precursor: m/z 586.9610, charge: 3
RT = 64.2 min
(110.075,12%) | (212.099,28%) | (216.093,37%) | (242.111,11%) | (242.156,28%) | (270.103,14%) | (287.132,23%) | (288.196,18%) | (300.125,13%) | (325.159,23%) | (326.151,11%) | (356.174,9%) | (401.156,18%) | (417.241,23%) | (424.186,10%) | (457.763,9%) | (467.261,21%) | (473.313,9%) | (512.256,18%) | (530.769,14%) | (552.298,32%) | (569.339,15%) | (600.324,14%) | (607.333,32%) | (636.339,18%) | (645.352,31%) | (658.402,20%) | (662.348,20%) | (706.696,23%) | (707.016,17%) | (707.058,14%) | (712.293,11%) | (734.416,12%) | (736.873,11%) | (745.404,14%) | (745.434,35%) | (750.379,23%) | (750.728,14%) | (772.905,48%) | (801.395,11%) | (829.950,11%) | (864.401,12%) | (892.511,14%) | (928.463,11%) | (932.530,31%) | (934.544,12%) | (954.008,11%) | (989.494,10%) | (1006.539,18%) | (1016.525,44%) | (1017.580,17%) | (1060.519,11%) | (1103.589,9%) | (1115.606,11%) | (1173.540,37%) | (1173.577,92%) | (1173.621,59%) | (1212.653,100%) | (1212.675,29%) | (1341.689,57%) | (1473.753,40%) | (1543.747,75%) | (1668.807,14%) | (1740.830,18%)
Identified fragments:
- y(2), 288.196
- y(3), 417.241
- y(5), 645.352
- y(8), 1016.525
- y(9), 1115.606
- y(10), 1212.653
- y(11), 1341.689
- y(12)++, 736.873
- y(13), 1543.747
- b(2), 216.093
- b(3), 287.132
- y(11)-H2O++, 662.348
- b(3)-NH3, 270.103
- b(4)-NH3, 401.156
Match: TNAMEPVDQKIDEIR, probability 0.99
Chemical formula: C73H123N21O27S; Theoretical neutral mass: 1757.8618 Da; Error: -0.4 ppm; Backbone bonds with an ion: 9 of 14; Protein match: Basigin (D915_003465, A0A4E0RG17); Protein's organism: Fasciola hepatica; Observed mass: 1757.861 Da

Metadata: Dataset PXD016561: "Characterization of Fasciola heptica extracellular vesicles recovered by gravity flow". The specimen is from Fasciola hepatica. Experimental condition: material: extracellular vesicles from excretory-secretory products; time: adult stage, 5 h culture; extract: gravity flow dialysis isolation. Cleavage enzyme: trypsin.